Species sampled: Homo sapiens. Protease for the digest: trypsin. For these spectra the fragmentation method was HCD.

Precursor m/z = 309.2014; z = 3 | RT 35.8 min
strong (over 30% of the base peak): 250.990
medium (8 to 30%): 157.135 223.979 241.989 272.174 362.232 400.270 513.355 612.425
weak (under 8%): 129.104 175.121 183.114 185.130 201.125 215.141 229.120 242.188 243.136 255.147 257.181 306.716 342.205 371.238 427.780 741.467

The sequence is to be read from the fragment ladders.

The precursor ion (m/z 309.2014, charge 3+) has a neutral mass of 924.582 Da.

y ions, from the C-terminus, starting at water plus a proton (19.018):
y1 175.121: +156.103 = R
y2 272.174: +97.053 = P
y3 400.270: +128.096 = K
y4 513.355: +113.085 = L/I
y5 612.425: +99.070 = V
y6 741.467: +129.042 = perhaps E
Remaining mass between the last y ion and MH+: 184.12 = possibly A + L/I (order not shown)

From these steps alone: (184.12 Da)(129.042 Da)VLKPR. Any L could be I.

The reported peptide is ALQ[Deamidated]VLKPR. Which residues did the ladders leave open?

184.12 = AL (calculated 184.121)
129.042 = Q[Deamidated] (calculated 129.043)
Total: 924.576 Da calculated, 924.582 Da from the precursor.

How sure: secure, 99%
What each peak is:
* 175.121 = y1
* 272.174 = y2
* 400.270 = y3
* 513.355 = y4
* 257.181 = y4^2
* 612.425 = y5
* 306.716 = y5^2
* 741.467 = y6
* 371.238 = y6^2
* 427.780 = y7^2
* 185.130 = b2
* 255.147 = y2-NH3
* 157.135 = a2
* 342.205 = internal LQ[Deamidated]V